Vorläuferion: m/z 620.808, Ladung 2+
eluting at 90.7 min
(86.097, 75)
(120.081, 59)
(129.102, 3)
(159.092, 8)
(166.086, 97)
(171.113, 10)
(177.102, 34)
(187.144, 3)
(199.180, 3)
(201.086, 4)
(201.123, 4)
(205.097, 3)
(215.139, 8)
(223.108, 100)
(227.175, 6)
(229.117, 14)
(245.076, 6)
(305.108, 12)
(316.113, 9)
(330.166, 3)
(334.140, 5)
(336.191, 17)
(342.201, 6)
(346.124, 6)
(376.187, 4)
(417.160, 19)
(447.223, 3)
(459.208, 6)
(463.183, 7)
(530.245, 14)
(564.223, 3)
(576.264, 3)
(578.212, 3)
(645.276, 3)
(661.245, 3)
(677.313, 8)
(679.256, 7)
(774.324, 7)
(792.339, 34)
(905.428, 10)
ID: ITDEAFDILGF
How sure: 0.50
Other possibilities: LTDEAFDILGF [0.50]
Neutral mass: 1239.601 Da
Ions assigned, assuming the first: {"y1": 166.09, "y2": 223.11, "y3": 336.19, "b2": 215.14, "b3": 330.17, "b4": 459.21, "b5": 530.25, "b6": 677.31, "b7": 792.34, "b8": 905.43, "y2-H2O": 205.10, "b7-H2O": 774.32, "a2": 187.14, "LG internal": 171.11, "IL-CO internal": 199.18, "EA internal": 201.09, "DI-CO internal": 201.12, "IL internal": 227.18, "DI internal": 229.12, "DE internal": 245.08, "DEA internal": 316.11, "AFD internal": 334.14, "DIL internal": 342.20, "TDE internal": 346.12, "FDI internal": 376.19, "TDEA internal": 417.16, "AFDI internal": 447.22, "DEAF internal": 463.18, "imm. L/I": 86.10, "imm. F": 120.08}

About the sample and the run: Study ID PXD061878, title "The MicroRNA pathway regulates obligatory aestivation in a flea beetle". The sample is from Psylliodes chrysocephalus. The sample: material: whole body, adult females (pool of 4). Proteins were subjected to digestion with trypsin. Mass spectrometer: Q Exactive. Fragmentation method: HCD.